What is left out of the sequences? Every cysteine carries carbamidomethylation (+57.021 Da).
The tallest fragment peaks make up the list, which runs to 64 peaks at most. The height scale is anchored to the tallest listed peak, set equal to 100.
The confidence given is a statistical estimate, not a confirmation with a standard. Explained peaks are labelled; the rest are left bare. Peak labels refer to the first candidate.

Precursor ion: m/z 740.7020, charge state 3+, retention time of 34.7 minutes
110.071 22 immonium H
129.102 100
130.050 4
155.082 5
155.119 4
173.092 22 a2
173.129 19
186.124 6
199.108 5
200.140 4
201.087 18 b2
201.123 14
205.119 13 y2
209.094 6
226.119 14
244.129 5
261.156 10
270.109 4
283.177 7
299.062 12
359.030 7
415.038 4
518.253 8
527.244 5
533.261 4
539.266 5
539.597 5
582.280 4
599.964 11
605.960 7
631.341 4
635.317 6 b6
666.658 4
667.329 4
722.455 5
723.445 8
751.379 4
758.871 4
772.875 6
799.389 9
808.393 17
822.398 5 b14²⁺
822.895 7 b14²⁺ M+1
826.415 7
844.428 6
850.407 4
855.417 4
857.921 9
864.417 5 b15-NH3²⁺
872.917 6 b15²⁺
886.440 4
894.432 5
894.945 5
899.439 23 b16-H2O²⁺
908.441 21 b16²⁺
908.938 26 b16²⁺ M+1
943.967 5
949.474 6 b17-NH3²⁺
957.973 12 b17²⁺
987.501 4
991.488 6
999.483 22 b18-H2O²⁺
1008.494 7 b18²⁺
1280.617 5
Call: AEPTHVNEEKLEHETAVTVS
Posterior probability: 90%
Also possible: none in contention
Modified residues: none | Elemental formula: C94H150N26O36 | Monoisotopic mass: 2219.0706 Da | Mass error: +6.1 ppm | Explained intensity: 35% | Cleavages seen: 7 of 19 | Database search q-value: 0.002 | From protein: A-kinase anchor protein 12 (AKAP12, Q02952) | Organism: Homo sapiens | Measured neutral mass: 2219.084 Da

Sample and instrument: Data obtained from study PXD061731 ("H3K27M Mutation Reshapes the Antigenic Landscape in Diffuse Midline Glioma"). Organism of origin: Homo sapiens. Recorded for this sample: strain: BT245; material: cells; genotype: H3K27M knockout (mutant H3F3A allele disrupted); health: diffuse midline glioma, H3K27-altered; treatment: untreated; medium: tumour stem medium; extract: HLA class I immunoprecipitation (W6/32). Enzyme field: none; sample not digested. Peptides were fragmented with HCD and the spectra were recorded on Orbitrap Exploris 480.